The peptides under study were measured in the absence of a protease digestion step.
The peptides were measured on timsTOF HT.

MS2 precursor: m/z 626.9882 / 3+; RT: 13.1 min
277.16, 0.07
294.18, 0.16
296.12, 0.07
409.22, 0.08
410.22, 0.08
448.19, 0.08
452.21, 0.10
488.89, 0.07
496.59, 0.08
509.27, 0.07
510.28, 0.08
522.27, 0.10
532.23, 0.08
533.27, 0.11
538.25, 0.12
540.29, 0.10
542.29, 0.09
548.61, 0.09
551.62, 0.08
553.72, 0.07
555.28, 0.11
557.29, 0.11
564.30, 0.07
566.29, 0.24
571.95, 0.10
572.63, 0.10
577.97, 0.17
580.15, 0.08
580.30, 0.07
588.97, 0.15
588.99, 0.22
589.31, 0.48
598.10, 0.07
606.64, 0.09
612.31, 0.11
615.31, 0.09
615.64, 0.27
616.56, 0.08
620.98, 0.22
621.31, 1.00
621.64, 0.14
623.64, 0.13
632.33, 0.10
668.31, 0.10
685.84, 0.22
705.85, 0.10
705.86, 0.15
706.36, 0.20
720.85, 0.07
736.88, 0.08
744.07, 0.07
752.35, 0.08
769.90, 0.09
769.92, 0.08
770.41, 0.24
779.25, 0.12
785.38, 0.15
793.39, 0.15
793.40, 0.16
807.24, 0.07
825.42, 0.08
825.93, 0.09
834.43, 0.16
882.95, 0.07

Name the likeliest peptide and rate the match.
NPEKLNRFQQDSQKF (confidence 0.99)

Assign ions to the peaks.
294.18 is y2; 509.27 is y4; 752.35 is y6; 705.86 is y11²⁺; 769.90 is y12²⁺; 834.43 is y13²⁺; 882.95 is y14²⁺; 588.97 is y14³⁺; 564.30 is b9²⁺; 685.84 is b11²⁺; 793.39 is b13²⁺; 277.16 is y2-NH3; 825.42 is y13-H2O²⁺; 825.93 is y13-NH3²⁺; 452.21 is b4-NH3; 720.85 is b12-NH3²⁺; 620.98 is parent-H2O³⁺; 621.31 is parent-NH3³⁺; 706.36 is y11²⁺ isotope